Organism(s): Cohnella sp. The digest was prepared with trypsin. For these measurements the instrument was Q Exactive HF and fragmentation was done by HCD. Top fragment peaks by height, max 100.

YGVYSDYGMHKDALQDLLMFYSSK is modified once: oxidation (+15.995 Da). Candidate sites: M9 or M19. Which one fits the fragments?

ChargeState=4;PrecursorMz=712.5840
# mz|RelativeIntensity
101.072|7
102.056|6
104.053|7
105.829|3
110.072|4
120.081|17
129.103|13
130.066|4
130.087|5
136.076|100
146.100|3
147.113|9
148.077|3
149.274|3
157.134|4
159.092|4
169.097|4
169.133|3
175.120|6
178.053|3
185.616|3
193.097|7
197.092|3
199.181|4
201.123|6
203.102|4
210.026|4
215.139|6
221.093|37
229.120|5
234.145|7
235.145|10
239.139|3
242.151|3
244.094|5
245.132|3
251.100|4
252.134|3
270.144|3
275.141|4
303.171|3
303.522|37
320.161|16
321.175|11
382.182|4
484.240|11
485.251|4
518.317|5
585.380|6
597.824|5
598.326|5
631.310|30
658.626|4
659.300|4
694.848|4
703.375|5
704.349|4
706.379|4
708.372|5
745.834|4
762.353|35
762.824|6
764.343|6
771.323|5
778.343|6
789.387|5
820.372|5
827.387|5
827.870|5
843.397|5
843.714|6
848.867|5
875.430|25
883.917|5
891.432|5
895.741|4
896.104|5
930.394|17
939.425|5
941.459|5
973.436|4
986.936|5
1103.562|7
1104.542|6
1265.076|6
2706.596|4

Answer: M9 (YGVYSDYGM(+15.99)HKDALQDLLMFYSSK). The assignment to M9 agrees with y6+ at 762.353, y7+ at 875.430 and b16++ at 930.394, while the assignment to M19 does not.

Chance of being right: 0.99
Peaks accounted for: imm. Y at 136.08; b2+ at 221.09; y6+ at 762.35; y5+ at 631.31; y7+ at 875.43; b16++ at 930.39; imm. F at 120.08; b3+ at 320.16; y1-H2O+ at 129.10; y4+ at 484.24; y3+ at 321.18; y1+ at 147.11; a2+ at 193.10; imm. M at 104.05; imm. Q at 101.07; y2+ at 234.15; y9+ at 1103.56; internal DL-CO at 201.12; y21+++ at 843.40; b17++ at 986.94; y1-NH3+ at 130.09; internal DL at 229.12; internal QD at 244.09; y12++ at 708.37; imm. H at 110.07; internal LQ at 242.15; internal LM at 245.13; y3-H2O+ at 303.17